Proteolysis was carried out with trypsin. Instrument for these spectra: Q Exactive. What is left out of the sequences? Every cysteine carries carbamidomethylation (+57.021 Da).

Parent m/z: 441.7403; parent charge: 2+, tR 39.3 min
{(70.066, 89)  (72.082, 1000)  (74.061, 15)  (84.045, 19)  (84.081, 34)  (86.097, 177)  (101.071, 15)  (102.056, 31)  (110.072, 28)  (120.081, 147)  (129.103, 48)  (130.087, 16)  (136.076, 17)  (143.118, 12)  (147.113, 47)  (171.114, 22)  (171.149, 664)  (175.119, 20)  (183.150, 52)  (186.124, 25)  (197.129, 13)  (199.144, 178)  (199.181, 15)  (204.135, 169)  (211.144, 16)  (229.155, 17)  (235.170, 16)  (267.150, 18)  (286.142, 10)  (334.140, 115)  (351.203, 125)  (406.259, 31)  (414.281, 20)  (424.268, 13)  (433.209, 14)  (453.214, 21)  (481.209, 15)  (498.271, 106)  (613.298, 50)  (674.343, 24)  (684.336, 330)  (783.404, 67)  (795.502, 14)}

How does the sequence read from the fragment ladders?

With a charge of 2+, the precursor at m/z 441.7403 amounts to 881.466 Da as a neutral molecule.

The y series goes from the C-terminus, and its starting value is water plus a proton (19.018):
y1 147.113: +128.095 = K
y2 204.135: +57.022 = G
y3 351.203: +147.068 = F
y4 498.271: +147.068 = F
y5 613.298: +115.027 = D
y6 684.336: +71.038 = A
y7 783.404: +99.068 = V
The last y ion falls 99.07 short of MH+, which corresponds to V

It matches VVADFFGK, which is 881.465 Da by calculation.

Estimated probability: 0.99
Peak labels: {"72.08": "imm(V)", "84.08": "imm(K-17)", "120.08": "imm(F)", "129.10": "y1-18", "130.09": "y1-17", "143.12": "internal VA-28", "147.11": "y1", "171.11": "internal VA", "171.15": "a2", "186.12": "y2-18", "199.14": "b2", "204.14": "y2", "286.14": "internal VAD", "334.14": "internal ADF", "351.20": "y3", "433.21": "internal VADF", "481.21": "internal ADFF", "498.27": "y4", "613.30": "y5", "684.34": "y6", "783.40": "y7"}